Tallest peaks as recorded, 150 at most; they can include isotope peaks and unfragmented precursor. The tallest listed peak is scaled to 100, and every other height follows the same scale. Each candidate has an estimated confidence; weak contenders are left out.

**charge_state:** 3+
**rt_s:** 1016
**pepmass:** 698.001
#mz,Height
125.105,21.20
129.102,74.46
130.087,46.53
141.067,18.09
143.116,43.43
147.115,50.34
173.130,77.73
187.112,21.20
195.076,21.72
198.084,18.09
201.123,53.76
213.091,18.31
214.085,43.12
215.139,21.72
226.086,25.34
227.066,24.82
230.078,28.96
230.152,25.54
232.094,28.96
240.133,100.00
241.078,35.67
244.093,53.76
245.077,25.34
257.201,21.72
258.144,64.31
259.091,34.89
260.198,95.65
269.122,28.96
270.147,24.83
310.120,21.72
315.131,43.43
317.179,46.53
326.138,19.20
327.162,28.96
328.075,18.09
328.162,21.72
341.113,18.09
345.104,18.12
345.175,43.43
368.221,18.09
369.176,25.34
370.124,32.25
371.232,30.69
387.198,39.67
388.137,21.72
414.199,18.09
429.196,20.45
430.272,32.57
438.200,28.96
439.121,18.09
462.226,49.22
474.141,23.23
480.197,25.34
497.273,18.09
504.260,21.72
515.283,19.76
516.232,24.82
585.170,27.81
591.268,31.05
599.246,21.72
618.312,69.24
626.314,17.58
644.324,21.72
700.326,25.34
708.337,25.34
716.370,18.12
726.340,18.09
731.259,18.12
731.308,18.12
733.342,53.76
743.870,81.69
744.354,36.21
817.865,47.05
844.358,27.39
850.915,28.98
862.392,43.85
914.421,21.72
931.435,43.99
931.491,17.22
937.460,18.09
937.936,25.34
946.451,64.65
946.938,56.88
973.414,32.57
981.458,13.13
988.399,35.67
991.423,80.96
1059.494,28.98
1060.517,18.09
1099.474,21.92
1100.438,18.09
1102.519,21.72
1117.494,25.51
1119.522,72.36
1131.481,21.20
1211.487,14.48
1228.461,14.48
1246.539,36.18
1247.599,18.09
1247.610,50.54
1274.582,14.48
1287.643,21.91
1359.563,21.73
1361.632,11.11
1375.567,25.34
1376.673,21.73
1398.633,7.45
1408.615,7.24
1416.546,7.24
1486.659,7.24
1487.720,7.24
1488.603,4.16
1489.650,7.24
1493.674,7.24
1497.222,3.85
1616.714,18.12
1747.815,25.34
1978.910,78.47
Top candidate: LSSGIEEEKKEEDNDEIK (99%)
Mods: none; Formula: C86H142N22O38; Monoisotopic mass: 2090.9855 Da; Share of listed intensity explained: 47%; Bond coverage: 14 of 17; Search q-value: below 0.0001; Source protein: Cysteine and histidine-rich domain-containing protein 1 (CHORDC1, G1T6T5); Residues: 135-152; Organism: Oryctolagus cuniculus; Residues the ladder does not order: S3-G4, D15-E16
Peak assignments: 240.133 internal SGI-H2O, 260.198 y2, 991.423 y8, 1978.910 y17, 173.130 a2, 129.102 y1-H2O, 1119.522 y9, 618.312 y5, 946.451 y16++, 258.144 internal SGI, 201.123 b2, 733.342 y6, 1247.610 y10, 147.115 y1, 817.865 y13++, 130.087 y1-NH3, 862.392 y7, 345.175 b4, 214.085 internal SSG-H2O, 744.354 y12-H2O++, 973.414 y8-H2O, 370.124 internal EEE-H2O, 371.232 y3-H2O, 232.094 internal SSG, 327.162 b4-H2O, 844.358 y7-H2O, 937.936 y16-NH3++, 1747.815 y14, 270.147 b3-H2O, 516.232 internal EEEK, 1376.673 y11, 388.137 internal EEE, 504.260 y4, 429.196 internal GIEE, 515.283 internal EEKK, 345.104 internal DND, 1616.714 y13-H2O, 981.458 y17-NH3++

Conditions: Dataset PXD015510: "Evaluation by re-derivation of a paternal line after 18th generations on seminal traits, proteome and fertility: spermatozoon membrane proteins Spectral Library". Material from Oryctolagus cuniculus cuniculus was analysed. Experimental condition: strain: paternal line R; material: spermatozoa. For digestion, trypsin was used. For these measurements the instrument was TripleTOF 5600.